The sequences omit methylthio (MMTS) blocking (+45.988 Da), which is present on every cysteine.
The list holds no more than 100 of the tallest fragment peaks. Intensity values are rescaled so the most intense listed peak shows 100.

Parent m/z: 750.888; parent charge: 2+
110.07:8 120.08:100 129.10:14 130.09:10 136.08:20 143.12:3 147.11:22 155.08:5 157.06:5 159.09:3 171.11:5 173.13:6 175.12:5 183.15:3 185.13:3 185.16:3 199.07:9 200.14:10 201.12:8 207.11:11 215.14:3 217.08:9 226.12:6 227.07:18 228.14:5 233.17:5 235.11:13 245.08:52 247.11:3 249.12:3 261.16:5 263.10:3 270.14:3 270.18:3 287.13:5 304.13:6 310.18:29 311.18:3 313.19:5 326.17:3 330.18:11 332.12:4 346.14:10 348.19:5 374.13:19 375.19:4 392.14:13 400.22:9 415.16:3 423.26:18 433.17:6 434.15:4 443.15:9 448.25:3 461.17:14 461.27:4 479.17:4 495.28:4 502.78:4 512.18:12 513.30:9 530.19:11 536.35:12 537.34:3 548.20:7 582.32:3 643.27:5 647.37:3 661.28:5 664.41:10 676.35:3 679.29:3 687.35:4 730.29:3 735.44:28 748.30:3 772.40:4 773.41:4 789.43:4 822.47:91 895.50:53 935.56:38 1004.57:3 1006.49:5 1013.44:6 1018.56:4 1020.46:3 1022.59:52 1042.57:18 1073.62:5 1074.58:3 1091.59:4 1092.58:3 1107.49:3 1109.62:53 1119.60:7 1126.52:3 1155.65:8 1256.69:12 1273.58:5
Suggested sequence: EDFSSLSAQLLYK, 0.99
Formula: C68H105N15O23 | Calculated monoisotopic mass: 1499.7508 Da | Intensity explained: 64% | Bonds covered: 11 of 12 | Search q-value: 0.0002 | Protein: Ankyrin repeat and FYVE domain containing 1 (Ankfy1, A0A8I5Y6Q8) | Protein positions: 210-222 | Neutral mass: 1499.761 Da | Order not shown by the fragments: E1-D2
Labelled peaks: [(120.08, "imm F"), (822.47, "y7"), (1109.62, "y10"), (1022.59, "y9"), (245.08, "b2"), (935.56, "y8"), (310.18, "y2"), (735.44, "y6"), (147.11, "y1"), (136.08, "imm Y"), (374.13, "b3-H2O"), (227.07, "b2-H2O"), (423.26, "y3"), (461.17, "b4-H2O"), (129.10, "y1-H2O"), (392.14, "b3"), (235.11, "internal FS"), (536.35, "y4"), (1256.69, "y11"), (207.11, "internal FS-CO"), (664.41, "y5"), (130.09, "y1-NH3"), (400.22, "internal LSAQ"), (201.12, "internal SL"), (548.20, "b5-H2O"), (173.13, "internal SL-CO"), (661.28, "b6-H2O"), (313.19, "internal AQL"), (479.17, "b4"), (263.10, "internal DF"), (679.29, "b6")]

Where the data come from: Biological source: Rattus norvegicus. Proteins were cut into peptides with trypsin. Instrument used: Orbitrap Exploris 480. Fragmentation used: HCD.